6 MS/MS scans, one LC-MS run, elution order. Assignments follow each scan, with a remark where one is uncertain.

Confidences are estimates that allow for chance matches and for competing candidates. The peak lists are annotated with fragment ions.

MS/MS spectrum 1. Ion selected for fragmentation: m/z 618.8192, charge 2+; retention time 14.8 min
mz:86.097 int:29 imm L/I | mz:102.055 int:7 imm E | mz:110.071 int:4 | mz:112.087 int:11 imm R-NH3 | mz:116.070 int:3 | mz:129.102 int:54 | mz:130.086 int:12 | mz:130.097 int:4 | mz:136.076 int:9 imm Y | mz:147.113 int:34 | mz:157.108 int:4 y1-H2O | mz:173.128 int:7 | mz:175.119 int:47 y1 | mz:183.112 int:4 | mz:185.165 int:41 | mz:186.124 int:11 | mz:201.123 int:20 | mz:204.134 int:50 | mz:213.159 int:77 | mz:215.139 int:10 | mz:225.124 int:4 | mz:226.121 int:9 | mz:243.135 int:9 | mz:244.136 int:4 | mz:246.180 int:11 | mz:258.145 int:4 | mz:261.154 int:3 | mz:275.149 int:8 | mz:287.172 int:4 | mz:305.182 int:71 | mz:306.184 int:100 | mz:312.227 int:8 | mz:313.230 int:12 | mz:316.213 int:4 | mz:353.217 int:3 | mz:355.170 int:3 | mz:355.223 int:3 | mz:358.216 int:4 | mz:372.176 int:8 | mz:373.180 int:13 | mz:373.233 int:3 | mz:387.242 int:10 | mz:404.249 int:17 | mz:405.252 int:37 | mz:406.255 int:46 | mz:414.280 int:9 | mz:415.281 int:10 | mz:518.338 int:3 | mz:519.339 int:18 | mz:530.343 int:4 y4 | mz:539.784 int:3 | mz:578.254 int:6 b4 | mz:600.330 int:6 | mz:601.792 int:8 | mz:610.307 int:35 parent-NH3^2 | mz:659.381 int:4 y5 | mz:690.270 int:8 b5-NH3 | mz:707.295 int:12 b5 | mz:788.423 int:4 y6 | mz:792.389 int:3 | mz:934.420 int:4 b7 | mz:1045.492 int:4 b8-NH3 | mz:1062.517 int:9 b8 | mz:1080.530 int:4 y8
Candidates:
  RYEEEINKR: confident, 99%
Modified residues: none
Formula: C52H85N17O18
Precursor mass error: -1.6 ppm
Explained intensity: 20%
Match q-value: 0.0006
Precursor neutral mass: 1235.624 Da

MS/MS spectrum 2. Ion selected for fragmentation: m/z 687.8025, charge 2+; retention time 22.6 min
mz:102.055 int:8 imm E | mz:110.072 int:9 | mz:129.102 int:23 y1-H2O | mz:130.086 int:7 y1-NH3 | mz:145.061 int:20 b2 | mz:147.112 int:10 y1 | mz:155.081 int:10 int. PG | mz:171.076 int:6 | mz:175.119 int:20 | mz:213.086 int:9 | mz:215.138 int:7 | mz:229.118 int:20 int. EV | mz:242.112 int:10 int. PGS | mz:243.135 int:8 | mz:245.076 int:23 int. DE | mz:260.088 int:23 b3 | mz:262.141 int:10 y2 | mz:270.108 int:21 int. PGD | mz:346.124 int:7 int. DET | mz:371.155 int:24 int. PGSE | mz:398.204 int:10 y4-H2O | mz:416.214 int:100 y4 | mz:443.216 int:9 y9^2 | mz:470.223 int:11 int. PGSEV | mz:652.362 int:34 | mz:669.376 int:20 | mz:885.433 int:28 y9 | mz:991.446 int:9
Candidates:
  SGDETPGSEVPGDK: probable, 90%
Modified residues: none
Formula: C55H87N15O26
Precursor mass error: -3.1 ppm
Explained intensity: 75%
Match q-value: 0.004
From protein: Heterogeneous nuclear ribonucleoprotein U-like protein 2 (HNRNPUL2, Q1KMD3)
Precursor neutral mass: 1373.590 Da

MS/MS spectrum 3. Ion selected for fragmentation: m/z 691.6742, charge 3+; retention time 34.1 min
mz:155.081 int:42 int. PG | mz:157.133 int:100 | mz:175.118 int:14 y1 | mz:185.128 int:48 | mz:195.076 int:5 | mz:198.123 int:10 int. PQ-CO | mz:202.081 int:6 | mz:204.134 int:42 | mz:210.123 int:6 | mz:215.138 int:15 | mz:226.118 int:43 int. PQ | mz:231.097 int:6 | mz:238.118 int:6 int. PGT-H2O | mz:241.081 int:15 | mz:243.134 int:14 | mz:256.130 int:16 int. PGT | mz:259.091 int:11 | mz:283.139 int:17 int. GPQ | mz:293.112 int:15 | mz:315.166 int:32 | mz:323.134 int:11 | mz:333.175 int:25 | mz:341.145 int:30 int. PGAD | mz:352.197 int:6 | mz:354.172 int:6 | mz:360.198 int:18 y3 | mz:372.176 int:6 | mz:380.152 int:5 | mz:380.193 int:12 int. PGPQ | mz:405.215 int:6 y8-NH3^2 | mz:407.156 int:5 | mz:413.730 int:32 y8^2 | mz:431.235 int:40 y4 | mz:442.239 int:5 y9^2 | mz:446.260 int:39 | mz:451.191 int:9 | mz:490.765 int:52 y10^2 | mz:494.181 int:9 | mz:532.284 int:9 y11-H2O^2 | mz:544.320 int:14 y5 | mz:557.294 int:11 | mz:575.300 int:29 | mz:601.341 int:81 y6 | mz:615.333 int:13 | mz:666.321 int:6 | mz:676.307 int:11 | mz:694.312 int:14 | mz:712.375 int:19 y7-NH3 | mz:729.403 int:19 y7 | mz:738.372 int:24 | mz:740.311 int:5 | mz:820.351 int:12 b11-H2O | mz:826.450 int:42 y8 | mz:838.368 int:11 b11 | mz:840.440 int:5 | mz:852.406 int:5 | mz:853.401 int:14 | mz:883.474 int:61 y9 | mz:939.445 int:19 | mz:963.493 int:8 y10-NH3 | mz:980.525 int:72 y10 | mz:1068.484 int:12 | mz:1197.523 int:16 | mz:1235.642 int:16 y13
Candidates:
  GSPGADGPAGAPGTPGPQGIAGQR: probable, 90%
Modified residues: none
Formula: C86H137N29O31
Precursor mass error: -1.3 ppm
Explained intensity: 53%
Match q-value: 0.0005
From protein: Collagen alpha-1(I) chain (COL1A1, P02452)
Precursor neutral mass: 2072.001 Da
Further peaks fit a co-eluting peptide: ALEESNYELEGK (2+), giving 185.128 is b2; 204.134 is y2; 333.175 is y3; 446.260 is y4; 575.300 is y5; 852.406 is y7; 939.445 is y8; 1068.484 is y9; 1197.523 is y10

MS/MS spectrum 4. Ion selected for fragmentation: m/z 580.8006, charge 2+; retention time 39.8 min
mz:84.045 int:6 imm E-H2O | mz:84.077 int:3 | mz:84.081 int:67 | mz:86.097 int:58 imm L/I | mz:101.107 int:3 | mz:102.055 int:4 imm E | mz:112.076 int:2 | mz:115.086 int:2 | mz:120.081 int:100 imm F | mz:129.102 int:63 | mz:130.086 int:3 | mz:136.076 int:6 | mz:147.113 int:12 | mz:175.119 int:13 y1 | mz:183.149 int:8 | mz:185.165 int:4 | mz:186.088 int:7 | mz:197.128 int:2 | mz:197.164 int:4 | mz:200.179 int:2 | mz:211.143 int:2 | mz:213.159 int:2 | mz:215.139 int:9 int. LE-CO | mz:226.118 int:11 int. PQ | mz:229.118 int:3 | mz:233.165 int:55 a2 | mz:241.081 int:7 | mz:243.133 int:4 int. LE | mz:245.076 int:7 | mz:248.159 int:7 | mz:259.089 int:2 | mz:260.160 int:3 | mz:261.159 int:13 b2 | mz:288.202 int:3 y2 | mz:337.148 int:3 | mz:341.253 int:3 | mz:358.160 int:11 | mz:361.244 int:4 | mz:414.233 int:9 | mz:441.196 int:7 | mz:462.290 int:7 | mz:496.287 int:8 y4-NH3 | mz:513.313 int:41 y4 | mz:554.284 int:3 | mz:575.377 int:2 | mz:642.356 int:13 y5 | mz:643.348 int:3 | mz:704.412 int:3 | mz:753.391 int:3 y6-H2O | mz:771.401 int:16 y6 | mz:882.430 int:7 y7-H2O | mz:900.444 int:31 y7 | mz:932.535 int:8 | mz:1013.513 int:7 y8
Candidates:
  FLEEEPQLR: confident, 99%
Modified residues: none
Formula: C52H81N13O17
Precursor mass error: -0.6 ppm
Explained intensity: 58%
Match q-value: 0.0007
From protein: Trichohyalin (TCHH, Q07283)
Precursor neutral mass: 1159.587 Da

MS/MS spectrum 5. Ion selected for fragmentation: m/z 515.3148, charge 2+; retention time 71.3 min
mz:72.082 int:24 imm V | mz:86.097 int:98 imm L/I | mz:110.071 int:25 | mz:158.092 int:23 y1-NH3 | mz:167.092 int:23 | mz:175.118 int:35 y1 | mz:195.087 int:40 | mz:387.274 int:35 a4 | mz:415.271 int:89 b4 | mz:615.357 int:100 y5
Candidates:
  KKTGVMLPR: possible, 55%
Precursor neutral mass: 1028.615 Da

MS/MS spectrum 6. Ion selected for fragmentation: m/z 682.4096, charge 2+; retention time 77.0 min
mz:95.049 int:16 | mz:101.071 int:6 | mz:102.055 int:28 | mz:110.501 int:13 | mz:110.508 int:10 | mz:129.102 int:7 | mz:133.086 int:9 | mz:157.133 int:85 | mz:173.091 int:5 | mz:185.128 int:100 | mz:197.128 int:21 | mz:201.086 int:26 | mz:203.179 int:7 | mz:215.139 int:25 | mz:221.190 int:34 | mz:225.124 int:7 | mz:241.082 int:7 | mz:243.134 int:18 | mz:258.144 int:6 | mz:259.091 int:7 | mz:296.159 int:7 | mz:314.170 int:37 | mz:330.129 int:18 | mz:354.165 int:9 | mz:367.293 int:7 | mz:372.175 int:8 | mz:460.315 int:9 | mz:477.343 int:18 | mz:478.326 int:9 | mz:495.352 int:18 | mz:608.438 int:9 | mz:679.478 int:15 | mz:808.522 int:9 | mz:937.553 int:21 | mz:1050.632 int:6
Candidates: no reliable match
Precursor neutral mass: 1362.805 Da

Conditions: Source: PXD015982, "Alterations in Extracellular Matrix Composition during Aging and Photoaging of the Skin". The sample is from Homo sapiens. The sample: material: skin, forearm (sun-exposed). Digested with trypsin. The instrument was LTQ Orbitrap Velos.